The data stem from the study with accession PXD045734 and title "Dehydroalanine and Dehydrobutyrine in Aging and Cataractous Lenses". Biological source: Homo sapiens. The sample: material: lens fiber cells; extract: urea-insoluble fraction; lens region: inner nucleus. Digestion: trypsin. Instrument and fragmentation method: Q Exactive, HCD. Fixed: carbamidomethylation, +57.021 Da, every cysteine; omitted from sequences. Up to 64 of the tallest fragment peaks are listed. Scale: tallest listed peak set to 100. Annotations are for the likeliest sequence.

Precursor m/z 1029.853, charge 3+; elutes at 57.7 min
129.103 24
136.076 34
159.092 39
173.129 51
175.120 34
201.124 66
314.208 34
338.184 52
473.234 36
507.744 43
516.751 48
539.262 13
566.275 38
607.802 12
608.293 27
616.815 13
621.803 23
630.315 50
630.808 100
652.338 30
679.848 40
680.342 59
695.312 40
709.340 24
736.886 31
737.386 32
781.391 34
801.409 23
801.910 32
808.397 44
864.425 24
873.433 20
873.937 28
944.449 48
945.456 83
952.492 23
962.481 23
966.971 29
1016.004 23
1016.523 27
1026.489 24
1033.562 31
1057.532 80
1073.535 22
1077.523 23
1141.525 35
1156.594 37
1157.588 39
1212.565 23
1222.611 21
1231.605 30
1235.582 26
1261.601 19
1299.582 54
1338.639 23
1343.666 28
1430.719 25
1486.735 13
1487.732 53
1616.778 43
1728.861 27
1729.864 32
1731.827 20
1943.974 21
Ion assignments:
136.08: imm(Y)
159.09: imm(W)
173.13: int SL-CO
175.12: y1
201.12: int SL
338.18: y2
473.23: b7^2+
507.74: b8-H2O^2+
516.75: b8^2+
539.26: y4
566.28: b4
621.80: b10-H2O^2+
630.81: b10^2+
652.34: y5
680.34: b11^2+
695.31: b5
736.89: b12^2+
737.39: b12^2+ isotope
781.39: y6
801.41: b13^2+
801.91: b13^2+ isotope
808.40: b6
864.43: b15-H2O^2+
873.43: b15^2+
873.94: b15^2+ isotope
944.45: y7
945.46: b7
1016.00: b17^2+
1057.53: y8
1156.59: y9
1157.59: y9 isotope
1486.74: y12
1728.86: y14
1729.86: y14 isotope
Top candidate: FRFN(deam)EIHSLN(deam)VLEGSWVLYELSNYR
Assignment confidence: 95%
Modifications: deamidation on N4 and deamidation on N10
Formula: C143H207N35O42
Explained intensity: 61%
Organism: Homo sapiens
Measured neutral mass: 3086.537 Da
Order taken from the database: F1-N4, L9-N10, G14-S15, S22-N23